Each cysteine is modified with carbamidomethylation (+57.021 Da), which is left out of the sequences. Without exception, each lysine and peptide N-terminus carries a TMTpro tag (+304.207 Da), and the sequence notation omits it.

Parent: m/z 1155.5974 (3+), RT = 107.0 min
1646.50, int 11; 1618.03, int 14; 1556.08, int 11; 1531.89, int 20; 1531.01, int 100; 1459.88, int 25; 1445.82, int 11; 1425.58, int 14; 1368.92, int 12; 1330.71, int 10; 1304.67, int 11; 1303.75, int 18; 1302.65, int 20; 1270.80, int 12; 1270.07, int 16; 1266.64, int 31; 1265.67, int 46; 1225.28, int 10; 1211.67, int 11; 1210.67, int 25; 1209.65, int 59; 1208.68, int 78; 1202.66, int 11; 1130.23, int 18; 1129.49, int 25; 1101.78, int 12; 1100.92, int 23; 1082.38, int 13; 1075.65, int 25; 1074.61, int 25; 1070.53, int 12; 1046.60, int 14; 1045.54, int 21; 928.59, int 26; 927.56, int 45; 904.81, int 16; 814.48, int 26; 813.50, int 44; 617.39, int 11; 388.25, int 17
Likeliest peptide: PQDLTDAYGPPSNFLEIDIFNPQTVGVGR (90%)
Modified residues: only the fixed ones; Formula: C150[13C]7H239N37[15N]2O49; Calculated monoisotopic mass: 3463.7584 Da; Precursor error: +3.4 ppm; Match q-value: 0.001; Order not fixed by the main ion series: P1-A7, P10-F14, L15-I17, D18-I19, P22-V25, G26-R29
Fragment matches:
1208.68: b8+
1209.65: b8+ M+1
1265.67: b9+
927.56: y9+
813.50: y8+
1266.64: b9+ M+1
928.59: y9+ M+1
814.48: y8+ M+1
1459.88: b11+ or y27-NH3++
1129.49: y21++
1074.61: y10+
1100.92: y20++
1045.54: b7+
1302.65: y12+
388.25: y4+
1270.07: b20++
904.81: b14++
1046.60: b7+ M+1
1082.38: b17++
617.39: a3+

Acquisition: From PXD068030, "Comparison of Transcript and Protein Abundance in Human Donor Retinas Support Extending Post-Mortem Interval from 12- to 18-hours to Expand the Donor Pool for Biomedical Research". Sample source (organism): Homo sapiens. Conditions of this sample: material: retina (macular punch inferior to fovea); mixed in multiplex: post-mortem interval 12 h and 18 h, 7 donors; fraction: high pH fraction 29% acetonitrile. The peptides come from proteins digested with trypsin. Setup: Orbitrap Eclipse, CID. The fragment scans are low resolution (about ±0.5 m/z).